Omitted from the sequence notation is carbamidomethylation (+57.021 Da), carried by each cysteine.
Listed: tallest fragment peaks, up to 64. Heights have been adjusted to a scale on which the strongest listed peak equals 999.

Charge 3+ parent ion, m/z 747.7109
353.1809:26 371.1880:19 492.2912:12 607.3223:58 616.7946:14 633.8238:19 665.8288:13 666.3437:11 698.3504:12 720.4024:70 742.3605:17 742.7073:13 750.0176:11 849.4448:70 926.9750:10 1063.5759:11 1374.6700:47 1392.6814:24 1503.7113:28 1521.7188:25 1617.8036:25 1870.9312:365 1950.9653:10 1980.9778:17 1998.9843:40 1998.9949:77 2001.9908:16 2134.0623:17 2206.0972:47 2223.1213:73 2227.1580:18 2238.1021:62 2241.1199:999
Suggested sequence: ELQPGSHVQSDK(hib)EIDAFVR
Probability correct: 40%
Matched peaks:
353.1809 26 b3-H2O
371.1880 19 b3
492.2912 12 y4
607.3223 58 y5
616.7946 14 ?
633.8238 19 ?
665.8288 13 ?
666.3437 11 ?
698.3504 12 ?
720.4024 70 y6
742.3605 17 ?
742.7073 13 ?
750.0176 11 ?
849.4448 70 y7
926.9750 10 ?
1063.5759 11 y8
1374.6700 47 b12-H2O
1392.6814 24 b12
1503.7113 28 b13-H2O
1521.7188 25 b13
1617.8036 25 ?
1870.9312 365 y16
1950.9653 10 ?
1980.9778 17 y17-H2O
1998.9843 40 y17
1998.9949 77 ?
2001.9908 16 ?
2134.0623 17 ?
2206.0972 47 ?
2223.1213 73 ?
2227.1580 18 ?
2238.1021 62 ?
2241.1199 999 parent

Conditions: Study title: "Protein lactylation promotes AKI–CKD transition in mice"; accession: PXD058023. The sample was prepared from Mus musculus. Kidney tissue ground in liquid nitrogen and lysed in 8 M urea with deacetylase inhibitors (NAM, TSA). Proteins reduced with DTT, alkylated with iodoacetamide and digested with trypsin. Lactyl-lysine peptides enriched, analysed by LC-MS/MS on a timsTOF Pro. Cleavage enzyme: trypsin. Acquisition instrument: timsTOF Pro. Charge deconvolution was applied to those fragments whose charge was readable.